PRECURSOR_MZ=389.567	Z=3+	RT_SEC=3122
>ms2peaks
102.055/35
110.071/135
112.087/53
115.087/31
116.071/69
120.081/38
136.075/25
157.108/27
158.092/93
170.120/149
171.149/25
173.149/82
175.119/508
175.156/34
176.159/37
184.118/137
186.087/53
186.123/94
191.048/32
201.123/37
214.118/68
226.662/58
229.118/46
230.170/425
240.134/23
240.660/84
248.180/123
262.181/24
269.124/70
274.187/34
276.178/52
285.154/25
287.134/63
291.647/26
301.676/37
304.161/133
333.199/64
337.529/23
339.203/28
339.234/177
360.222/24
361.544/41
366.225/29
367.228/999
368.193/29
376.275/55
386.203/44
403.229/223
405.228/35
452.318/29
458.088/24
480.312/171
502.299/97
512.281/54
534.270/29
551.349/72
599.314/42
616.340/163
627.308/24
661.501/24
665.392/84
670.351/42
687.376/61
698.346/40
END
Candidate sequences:
1. [+229.1629]-HLANVVER 99%
Formula: C48[13C]4H88N15[15N]O14
Calculated mass: 1165.6770 Da
Share of listed intensity explained: 76%
Bond coverage: 7 of 7
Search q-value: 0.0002
Identified fragments: Imm-E (102.055), Imm-H (110.071), Imm-R-NH3 (112.087), y1-H2O (157.108), y1-NH3 (158.092), y1 (175.119), b1++ (184.118), internal AN (186.087), internal NV-CO (186.123), internal VE-CO (201.123), internal NV (214.118), internal VE (229.118), tag ion (230.170), b2++ (240.660), b3++ (276.178), internal ANV (285.154), y2-NH3 (287.134), y2 (304.161), b4++ (333.199), a1 (339.234), b1 (367.228), y3-NH3 (386.203), y3 (403.229), a2 (452.318), b2 (480.312), y4 (502.299), b3 (551.349), y5-NH3 (599.314), y5 (616.340), b4 (665.392), y6-NH3 (670.351), y6 (687.376)

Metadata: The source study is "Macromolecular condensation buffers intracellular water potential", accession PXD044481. Sample species: Mus musculus. The sample: material: primary lung fibroblasts; tmt channels: control, hypoosmotic, hyperosmotic, low temperature, high temperature (duplicates) mixed in one run. Proteins were digested with trypsin. Instrument used: Q Exactive. Fragmentation used: HCD.